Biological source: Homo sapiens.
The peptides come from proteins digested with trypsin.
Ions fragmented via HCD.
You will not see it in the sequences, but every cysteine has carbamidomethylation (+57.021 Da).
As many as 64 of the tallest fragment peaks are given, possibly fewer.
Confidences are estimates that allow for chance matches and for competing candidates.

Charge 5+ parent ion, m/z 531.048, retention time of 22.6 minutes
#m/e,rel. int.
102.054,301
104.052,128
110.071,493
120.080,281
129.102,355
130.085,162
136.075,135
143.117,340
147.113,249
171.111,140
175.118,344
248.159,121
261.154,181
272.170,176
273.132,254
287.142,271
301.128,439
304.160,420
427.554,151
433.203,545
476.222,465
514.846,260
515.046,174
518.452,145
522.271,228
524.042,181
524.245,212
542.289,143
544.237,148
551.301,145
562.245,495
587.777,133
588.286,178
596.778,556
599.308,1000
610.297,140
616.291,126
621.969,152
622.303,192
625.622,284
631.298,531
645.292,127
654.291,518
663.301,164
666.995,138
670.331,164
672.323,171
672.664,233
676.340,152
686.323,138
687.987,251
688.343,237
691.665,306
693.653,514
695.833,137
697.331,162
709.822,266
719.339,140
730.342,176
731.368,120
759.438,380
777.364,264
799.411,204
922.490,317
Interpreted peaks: 175.118 is y1 +R | 304.160 is y2 +E | 433.203 is y3 +E | 562.245 is y4 +E | 663.301 is y5 +T | 596.778 is y9++ | 654.291 is y10++ +D | 693.653 is y17+++ | 476.222 is b4 | 287.142 is b5++ +P | 670.331 is b6 +P | 542.289 is b10++ | 599.308 is b11++ +N | 730.342 is b13++ +M[+15.9949]D | 588.286 is b15+++ +FR | 631.298 is b16+++ +E | 697.331 is b18+++ +PT | 544.237 is y4-H2O | 587.777 is y9-H2O++ | 922.490 is b8-NH3 | 102.054 is Imm-E | 104.052 is Imm-M | 120.080 is Imm-F
Sequence: FRDGPPLRGSNM[+15.9949]DFREPTEEER - 99%
Formula: C111H171N35O39S | Monoisotopic mass: 2650.2194 Da | Share of listed intensity explained: 48% | Cleavages seen: 14 of 21 | Source protein: Eukaryotic translation initiation factor 4H (EIF4H, Q15056)